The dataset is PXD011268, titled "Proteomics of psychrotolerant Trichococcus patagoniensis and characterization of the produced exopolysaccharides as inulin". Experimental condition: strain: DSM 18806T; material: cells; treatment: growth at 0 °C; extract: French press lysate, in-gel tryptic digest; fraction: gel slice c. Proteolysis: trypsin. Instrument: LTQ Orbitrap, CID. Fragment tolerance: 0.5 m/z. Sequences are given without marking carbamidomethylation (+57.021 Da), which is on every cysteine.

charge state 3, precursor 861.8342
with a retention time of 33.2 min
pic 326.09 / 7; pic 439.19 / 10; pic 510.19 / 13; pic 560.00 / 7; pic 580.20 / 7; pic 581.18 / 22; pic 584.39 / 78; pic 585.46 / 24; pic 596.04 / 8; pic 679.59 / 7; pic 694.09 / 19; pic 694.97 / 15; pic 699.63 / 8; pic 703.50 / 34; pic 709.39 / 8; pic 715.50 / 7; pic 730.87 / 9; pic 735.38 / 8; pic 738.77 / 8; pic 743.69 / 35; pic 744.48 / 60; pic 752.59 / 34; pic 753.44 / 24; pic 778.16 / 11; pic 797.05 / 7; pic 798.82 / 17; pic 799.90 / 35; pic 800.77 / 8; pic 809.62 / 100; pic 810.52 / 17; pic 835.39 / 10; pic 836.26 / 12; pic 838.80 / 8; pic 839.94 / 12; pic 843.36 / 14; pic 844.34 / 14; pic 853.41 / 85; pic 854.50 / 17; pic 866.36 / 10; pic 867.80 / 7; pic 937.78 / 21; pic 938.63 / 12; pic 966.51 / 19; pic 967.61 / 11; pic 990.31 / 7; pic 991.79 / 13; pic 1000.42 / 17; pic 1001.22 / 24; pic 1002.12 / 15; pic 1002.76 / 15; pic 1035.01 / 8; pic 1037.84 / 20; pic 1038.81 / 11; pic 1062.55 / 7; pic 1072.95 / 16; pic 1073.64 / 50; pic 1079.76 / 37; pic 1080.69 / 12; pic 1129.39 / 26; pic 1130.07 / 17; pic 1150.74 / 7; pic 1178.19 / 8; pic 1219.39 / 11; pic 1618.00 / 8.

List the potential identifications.
STHIAAKPGQIAETVLLPGDPLRAK (confidence 99%)

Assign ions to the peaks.
b(16)²⁺ at 809.62, y(8) at 853.41, y(5) at 584.39, y(10) at 1079.76, b(15)²⁺ at 752.59, b(14)²⁺ at 703.50, y(5)+i at 585.46, b(6) at 581.18, y(20)²⁺ at 1037.84, y(9) at 966.51, b(20)²⁺ at 1000.42, y(22)²⁺ at 1130.07, y(8)+i at 854.50, y(21)²⁺ at 1072.95, b(5) at 510.19, y(10)+i at 1080.69, y(9)+i at 967.61, b(24)²⁺ at 1219.39, b(17)²⁺ at 866.36, y(8)-H2O or a(9) at 835.39, b(4) at 439.19, b(7) at 709.39, b(16) at 1618.00, y(15)²⁺ at 797.05, b(3) at 326.09, y(10)-NH3 at 1062.55

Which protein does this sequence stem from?
Purine nucleoside phosphorylase DeoD-type (deoD, A0A2T5IKW3), residues 2 to 26.